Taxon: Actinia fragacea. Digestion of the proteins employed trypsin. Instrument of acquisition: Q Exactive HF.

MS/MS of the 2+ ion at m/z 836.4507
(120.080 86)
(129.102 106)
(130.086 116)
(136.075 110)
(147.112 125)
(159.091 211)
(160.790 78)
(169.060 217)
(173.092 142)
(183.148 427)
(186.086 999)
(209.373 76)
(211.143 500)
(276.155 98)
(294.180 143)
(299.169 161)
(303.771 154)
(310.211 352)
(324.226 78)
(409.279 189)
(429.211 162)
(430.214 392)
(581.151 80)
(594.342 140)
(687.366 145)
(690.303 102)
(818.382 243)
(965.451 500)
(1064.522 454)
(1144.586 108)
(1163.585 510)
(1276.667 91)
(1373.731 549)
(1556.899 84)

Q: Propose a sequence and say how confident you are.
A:
1) GQLPIVVFNDDVVEK: 0.99

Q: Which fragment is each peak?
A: 147.112 is y(1), 276.155 is y(2), 818.382 is y(7), 965.451 is y(8), 1064.522 is y(9), 1163.585 is y(10), 1276.667 is y(11), 1373.731 is y(12), 687.366 is y(12)²⁺, 186.086 is b(2), 299.169 is b(3), 129.102 is y(1)-H2O, 130.086 is y(1)-NH3, 169.060 is b(2)-NH3, 183.148 is internal LP-CO, 211.143 is internal LP, 310.211 is internal PIV, 324.226 is internal LPI, 409.279 is internal PIVV, 120.080 is imm(F)

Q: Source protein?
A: Phosphoacetylglucosamine mutase (LOC116291593, A0A6P8HDY1, Actinia tenebrosa), residues 228 to 242.

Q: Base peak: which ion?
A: m/z 186.086 = b(2); the first 2 residues (GQ), charge 1+.